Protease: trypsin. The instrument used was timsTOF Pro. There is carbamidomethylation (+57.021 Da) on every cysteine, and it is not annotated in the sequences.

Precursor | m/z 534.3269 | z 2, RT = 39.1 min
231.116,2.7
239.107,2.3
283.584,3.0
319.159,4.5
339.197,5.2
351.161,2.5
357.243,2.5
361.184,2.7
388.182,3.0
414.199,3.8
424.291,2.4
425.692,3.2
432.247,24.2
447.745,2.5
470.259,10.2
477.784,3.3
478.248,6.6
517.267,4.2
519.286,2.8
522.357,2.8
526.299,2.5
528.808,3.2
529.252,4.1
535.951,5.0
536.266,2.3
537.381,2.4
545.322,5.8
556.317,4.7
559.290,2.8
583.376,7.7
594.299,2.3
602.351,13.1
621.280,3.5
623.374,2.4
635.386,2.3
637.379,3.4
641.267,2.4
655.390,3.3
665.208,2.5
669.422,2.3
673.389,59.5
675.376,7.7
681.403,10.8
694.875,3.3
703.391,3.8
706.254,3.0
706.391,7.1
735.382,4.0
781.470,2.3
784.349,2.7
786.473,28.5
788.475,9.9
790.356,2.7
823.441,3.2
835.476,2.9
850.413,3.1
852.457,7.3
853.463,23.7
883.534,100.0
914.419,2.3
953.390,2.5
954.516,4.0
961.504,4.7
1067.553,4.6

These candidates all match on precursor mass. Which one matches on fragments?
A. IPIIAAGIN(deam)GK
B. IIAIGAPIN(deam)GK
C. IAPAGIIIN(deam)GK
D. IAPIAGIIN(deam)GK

(D)
Counting the matched b and y ions gives 3 for A, 3 for B, 6 for C and 8 for D.

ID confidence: highly likely, 95%
Peaks accounted for:
- y3, 319.159
- y4, 432.247
- y5, 545.322
- y6, 602.351
- y7, 673.389
- y8, 786.473
- y9, 883.534
- y10^2, 477.784